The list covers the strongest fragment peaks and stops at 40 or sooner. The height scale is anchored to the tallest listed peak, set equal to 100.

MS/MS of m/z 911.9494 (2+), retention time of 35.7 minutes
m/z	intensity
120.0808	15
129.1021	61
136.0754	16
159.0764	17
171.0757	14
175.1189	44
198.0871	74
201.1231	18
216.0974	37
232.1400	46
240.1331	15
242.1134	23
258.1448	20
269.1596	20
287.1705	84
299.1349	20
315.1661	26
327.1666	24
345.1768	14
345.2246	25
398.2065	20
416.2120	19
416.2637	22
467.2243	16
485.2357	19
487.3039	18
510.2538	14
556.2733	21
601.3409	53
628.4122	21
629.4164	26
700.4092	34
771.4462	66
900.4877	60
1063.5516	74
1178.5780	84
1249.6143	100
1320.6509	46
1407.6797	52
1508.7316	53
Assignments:
136.0754,imm(Y)
159.0764,b2
175.1189,y1
198.0871,b3-H2O
201.1231,internal-VT
216.0974,b3
232.1400,y2
240.1331,internal-GVT-H2O
258.1448,internal-GVT
287.1705,a4
315.1661,b4
345.1768,internal-SGVT
345.2246,y3
398.2065,b5-H2O
416.2120,b5
416.2637,y4
485.2357,b6-H2O
556.2733,b7-H2O
601.3409,y6
700.4092,y7
771.4462,y8
900.4877,y9
1063.5516,y10
1178.5780,y11
1249.6143,y12
1320.6509,y13
1407.6797,y14
1508.7316,y15
Candidate: ASGVTSAADYEAVNAALGR (0.99)
Elemental formula: C76H123N23O29
Error: -0.8 ppm
Share of listed intensity explained: 81%
Residues the ladder does not order: A1-S2, N14-A15

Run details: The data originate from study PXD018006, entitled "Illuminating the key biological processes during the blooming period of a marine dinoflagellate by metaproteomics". Biological source: Prorocentrum donghaiense. Metaproteomic comparison of field-collected cells of the bloom-forming marine dinoflagellate Prorocentrum donghaiense at non-bloom, mid-bloom and late-bloom stages, asking how high biomass growth is sustained under low CO2 and inorganic nutrients. The deposited runs appear to be high-pH fractions of peptide samples. Sample details: material: cells (field phytoplankton); setting: coastal sea, dinoflagellate bloom area; extract: tryptic peptides, high-pH reversed-phase fraction. The proteins underwent trypsin digestion. Which instrument and fragmentation? Q Exactive HF and HCD.